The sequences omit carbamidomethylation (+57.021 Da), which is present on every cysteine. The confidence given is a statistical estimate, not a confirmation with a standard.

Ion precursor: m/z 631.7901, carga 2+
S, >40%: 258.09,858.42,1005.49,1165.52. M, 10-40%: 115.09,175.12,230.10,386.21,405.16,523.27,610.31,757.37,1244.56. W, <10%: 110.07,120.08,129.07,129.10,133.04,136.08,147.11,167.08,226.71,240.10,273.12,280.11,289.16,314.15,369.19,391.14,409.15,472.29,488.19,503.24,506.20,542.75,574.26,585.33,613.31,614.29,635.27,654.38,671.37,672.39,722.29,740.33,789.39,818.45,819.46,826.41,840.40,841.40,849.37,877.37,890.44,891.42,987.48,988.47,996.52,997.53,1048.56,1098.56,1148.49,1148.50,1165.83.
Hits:
* PCFTFSHPNR (99%)
Mods: only the fixed ones
Formula: C56H79N17O15S
Calculated monoisotopic mass: 1261.5662 Da
Error: -0.5 ppm
Share of listed intensity explained: 81%
Bond coverage: 9 of 9
Source protein: Protein arginine N-methyltransferase 5 (PRMT5, O14744)
Taxon: Homo sapiens
Neutral mass: 1261.566 Da
Peptide ends: one end was not made by the enzyme
Peaks accounted for:
m/z 1005.49: y8
m/z 1165.52: y9
m/z 258.09: b2
m/z 858.42: y7
m/z 386.21: y3
m/z 757.37: y6
m/z 175.12: y1
m/z 610.31: y5
m/z 230.10: a2
m/z 523.27: y4
m/z 405.16: b3
m/z 877.37: b7
m/z 120.08: Imm-F
m/z 488.19: b4-H2O
m/z 506.20: b4
m/z 988.47: y8-NH3
m/z 574.26: y9-H2O^2
m/z 503.24: y8^2
m/z 133.04: Imm-C(cam)
m/z 987.48: y8-H2O
m/z 110.07: Imm-H
m/z 849.37: a7
m/z 369.19: y3-NH3
m/z 1148.49: y9-NH3
m/z 409.15: internal-CFT
m/z 722.29: b6-H2O
m/z 289.16: y2
m/z 391.14: internal-CFT-H2O
m/z 841.40: y7-NH3
m/z 840.40: y7-H2O
m/z 635.27: b5-H2O

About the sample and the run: The sample under study is from Homo sapiens. Enzymatic digestion was performed using trypsin. The mass spectrometer used for acquisition was Orbitrap Exploris 480. Multiply charged fragments may be listed at their singly charged m/z, since the data were charge-deconvoluted.